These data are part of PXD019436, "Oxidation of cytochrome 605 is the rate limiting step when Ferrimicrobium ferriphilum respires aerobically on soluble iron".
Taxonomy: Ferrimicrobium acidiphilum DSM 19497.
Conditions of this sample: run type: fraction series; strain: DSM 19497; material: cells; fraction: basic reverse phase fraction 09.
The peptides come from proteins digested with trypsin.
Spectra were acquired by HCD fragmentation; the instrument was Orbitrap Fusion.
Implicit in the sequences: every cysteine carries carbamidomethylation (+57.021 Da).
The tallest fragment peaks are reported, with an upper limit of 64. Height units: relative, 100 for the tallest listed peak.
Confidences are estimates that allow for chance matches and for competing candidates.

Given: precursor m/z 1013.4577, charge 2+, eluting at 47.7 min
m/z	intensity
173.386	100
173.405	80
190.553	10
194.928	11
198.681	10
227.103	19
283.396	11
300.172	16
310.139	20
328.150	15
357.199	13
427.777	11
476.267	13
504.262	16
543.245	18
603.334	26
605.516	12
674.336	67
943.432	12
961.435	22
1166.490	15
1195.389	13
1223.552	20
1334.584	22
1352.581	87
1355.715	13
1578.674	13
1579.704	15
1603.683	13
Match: IWGFVGDGEFDEPETSGAL
Est. probability: 90%
Competing matches: n/a
PTMs: none
Chemical formula: C92H128N20O32
Monoisotopic mass: 2024.9004 Da
Mass error: +0.2 ppm
Matched intensity: 56%
Cleavages seen: 8 of 18
Protein: Pyruvate dehydrogenase E1 component (aceE, A0A0D8FY29)
Protein's organism: Ferrimicrobium acidiphilum
Order taken from the database: I1-W2, G6-E9, F10-D11, P13-E14, T15-L19
Assigned peaks: 227.10 -> int(EP), 300.17 -> b2, 310.14 -> int(PET-18), 328.15 -> int(PET), 357.20 -> b3, 476.27 -> a4, 504.26 -> b4, 543.25 -> int(PETSGA), 603.33 -> b5, 674.34 -> y7, 943.43 -> b9-18, 961.44 -> b9, 1223.55 -> b11, 1334.58 -> b12-18, 1352.58 -> b12, 1578.67 -> b14